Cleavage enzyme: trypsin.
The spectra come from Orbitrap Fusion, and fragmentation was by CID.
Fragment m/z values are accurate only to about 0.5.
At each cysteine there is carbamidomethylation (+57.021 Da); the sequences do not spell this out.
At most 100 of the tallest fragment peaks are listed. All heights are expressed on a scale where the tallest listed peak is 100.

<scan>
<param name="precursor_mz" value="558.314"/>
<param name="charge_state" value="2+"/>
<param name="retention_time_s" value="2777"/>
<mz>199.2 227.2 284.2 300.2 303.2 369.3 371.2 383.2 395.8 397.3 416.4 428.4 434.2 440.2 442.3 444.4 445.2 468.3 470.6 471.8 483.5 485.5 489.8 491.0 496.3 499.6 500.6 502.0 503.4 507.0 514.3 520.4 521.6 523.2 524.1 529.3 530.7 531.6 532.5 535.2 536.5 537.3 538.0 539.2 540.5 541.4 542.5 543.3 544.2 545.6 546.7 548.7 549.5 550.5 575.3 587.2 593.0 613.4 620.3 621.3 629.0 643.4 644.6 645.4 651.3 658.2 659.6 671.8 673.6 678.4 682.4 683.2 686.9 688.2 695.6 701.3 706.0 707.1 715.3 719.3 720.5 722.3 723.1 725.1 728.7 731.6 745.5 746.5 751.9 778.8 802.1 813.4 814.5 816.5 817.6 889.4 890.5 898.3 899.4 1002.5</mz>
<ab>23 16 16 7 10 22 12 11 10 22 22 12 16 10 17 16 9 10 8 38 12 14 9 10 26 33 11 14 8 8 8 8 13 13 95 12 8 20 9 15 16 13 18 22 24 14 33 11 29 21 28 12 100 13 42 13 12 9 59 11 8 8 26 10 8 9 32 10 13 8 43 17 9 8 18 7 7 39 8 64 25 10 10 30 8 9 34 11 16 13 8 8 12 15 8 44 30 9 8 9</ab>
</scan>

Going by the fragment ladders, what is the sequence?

Precursor record: m/z 558.314 | charge 2+ | neutral mass 1114.613 Da.

The y ladder begins at 19.018 (water plus a proton) and is read from the C-terminus:
y2 303.2: +284.2 = a gap that could be F + H, or H + M(+15.99), or K/Q + R
y3 416.4: +113.2 = L/I
y4 529.3: +112.9 = L/I
y5 644.6: +115.3 = D
y6 745.5: +100.9 = T
y7 816.5: +71.0 = A
y? 1002.5: +186.0 = a gap that could be W, or A + D, or E + G, or S + V
Mass difference, last y ion to MH+: 113.1 = L/I

b-ion series, N-terminus onward, starting at 1.007 (a proton):
b? 300.2: +299.2 = a gap that could be L/I + W
b? 371.2: +71.0 = A
b? 813.4: +442.2 = a gap that this step does not resolve
The whole peptide (MH+ - H2O) lies 284.2 above the last b ion, matching a gap that could be F + H, or H + M(+15.99), or K/Q + R

Sequence with mass gaps: L<gap 186.0>ATDLL<gap 284.2>. Any L could be I.

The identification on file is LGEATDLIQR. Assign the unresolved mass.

Gap 186.0 -> GE (186.064)
Gap 284.2 -> QR (284.160)
The peptide's calculated mass is 1114.598 Da.

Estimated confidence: 0.99
Peak annotations: precursor-18^2 549.5, b7-18 682.4, y6 745.5, y5 644.6, y3 416.4, y7 816.5, y4 529.3, b4 371.2, y6 iso1 746.5, y5 iso1 645.4, y2 303.2, y9 1002.5, y7 iso1 817.6, b8 813.4, b3 300.2